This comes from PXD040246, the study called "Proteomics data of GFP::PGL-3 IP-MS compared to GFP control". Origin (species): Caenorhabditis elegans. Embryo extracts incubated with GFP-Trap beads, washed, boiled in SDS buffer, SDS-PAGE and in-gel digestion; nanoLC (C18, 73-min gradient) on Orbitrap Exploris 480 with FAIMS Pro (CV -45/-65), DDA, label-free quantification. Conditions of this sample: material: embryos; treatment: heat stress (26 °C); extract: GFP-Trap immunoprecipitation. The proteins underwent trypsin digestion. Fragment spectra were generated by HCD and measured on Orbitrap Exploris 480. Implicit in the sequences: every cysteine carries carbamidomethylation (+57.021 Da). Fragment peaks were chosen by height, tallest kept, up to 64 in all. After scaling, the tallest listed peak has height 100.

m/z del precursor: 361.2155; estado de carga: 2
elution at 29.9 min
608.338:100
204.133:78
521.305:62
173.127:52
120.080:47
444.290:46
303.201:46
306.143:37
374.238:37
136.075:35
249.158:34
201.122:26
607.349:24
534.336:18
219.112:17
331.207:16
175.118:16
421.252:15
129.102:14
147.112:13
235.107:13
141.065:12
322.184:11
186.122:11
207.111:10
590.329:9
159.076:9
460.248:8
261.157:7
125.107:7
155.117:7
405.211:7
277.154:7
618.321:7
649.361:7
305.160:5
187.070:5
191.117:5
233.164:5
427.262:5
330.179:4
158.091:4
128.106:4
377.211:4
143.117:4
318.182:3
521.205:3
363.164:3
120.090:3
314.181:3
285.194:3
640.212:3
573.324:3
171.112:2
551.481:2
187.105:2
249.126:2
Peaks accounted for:
ion	m/z
y1	147.112
y2	204.133
y3	303.201
y4	374.238
y5	521.305
y5^2	261.157
y6	608.338
b2	201.122
y1-H2O	129.102
y2-H2O	186.122
y2-NH3	187.105
y6-H2O	590.329
b3-H2O	330.179
a2	173.127
int(AV-CO)	143.117
int(AV)	171.112
int(FA-CO)	191.117
int(SF-CO)	207.111
int(FA)	219.112
int(SF)	235.107
int(SFA)	306.143
int(FAV)	318.182
int(SFAV)	405.211
immonium F	120.080
Top hit: LSFAVGK
Est. probability: 99%
Mass error: -0.8 ppm
Matched intensity: 65%
Bonds covered: 6 of 6
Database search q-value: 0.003
From protein: Nuclear pore complex protein 14 (npp-14, Q17602)
Residues: 569-575
Order not shown by the fragments: none